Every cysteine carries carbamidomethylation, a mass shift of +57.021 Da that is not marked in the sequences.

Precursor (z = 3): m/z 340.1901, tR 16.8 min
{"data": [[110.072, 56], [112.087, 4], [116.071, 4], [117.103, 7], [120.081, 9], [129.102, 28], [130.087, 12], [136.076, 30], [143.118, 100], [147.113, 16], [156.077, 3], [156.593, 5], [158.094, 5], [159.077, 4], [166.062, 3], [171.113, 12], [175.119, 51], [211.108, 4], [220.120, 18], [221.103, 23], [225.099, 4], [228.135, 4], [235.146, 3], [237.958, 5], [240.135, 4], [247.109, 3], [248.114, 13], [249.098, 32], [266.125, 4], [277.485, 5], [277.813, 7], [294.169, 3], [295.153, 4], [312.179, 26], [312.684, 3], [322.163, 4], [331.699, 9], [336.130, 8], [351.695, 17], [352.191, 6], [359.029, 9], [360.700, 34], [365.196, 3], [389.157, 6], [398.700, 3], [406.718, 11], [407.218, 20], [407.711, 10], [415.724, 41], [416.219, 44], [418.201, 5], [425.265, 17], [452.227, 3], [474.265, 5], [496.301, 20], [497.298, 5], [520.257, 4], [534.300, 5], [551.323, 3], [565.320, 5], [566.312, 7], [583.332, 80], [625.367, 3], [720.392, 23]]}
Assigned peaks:
- y1, 175.119
- y2, 312.179
- y2++, 156.593
- y3, 425.265
- y4, 496.301
- y5, 583.332
- y6, 720.392
- y6++, 360.700
- y8++, 474.265
- b2, 171.113
- y1-NH3, 158.094
- y2-H2O, 294.169
- y2-NH3, 295.153
- y5-H2O, 565.320
- y5-NH3, 566.312
- y6-H2O++, 351.695
- y7-H2O++, 415.724
- y7-NH3++, 416.219
- a2, 143.118
- internal SA, 159.077
- internal HS, 225.099
- internal VQ, 228.135
- internal QH, 266.125
- internal VQH, 365.196
- internal VQHS, 452.227
- H immonium, 110.072
- R-NH3 immonium, 112.087
Best hit: AVQHSALHR
Match confidence: 0.99
PTMs: none
Formula: C43H71N17O12
Error: +1.6 ppm
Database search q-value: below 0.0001
Precursor neutral mass: 1017.548 Da

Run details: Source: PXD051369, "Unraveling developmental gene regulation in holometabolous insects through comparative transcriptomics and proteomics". The origin of the sample is Bombyx mori. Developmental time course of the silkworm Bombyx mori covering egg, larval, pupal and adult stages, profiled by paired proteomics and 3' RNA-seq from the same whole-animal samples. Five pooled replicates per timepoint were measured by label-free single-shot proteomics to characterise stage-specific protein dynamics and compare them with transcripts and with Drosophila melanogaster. Sample details: material: whole animal; time: pupa, day 3 post-pupation; stage: pupa. The protease here was trypsin. Acquisition details: instrument Orbitrap Exploris 480, fragmentation HCD.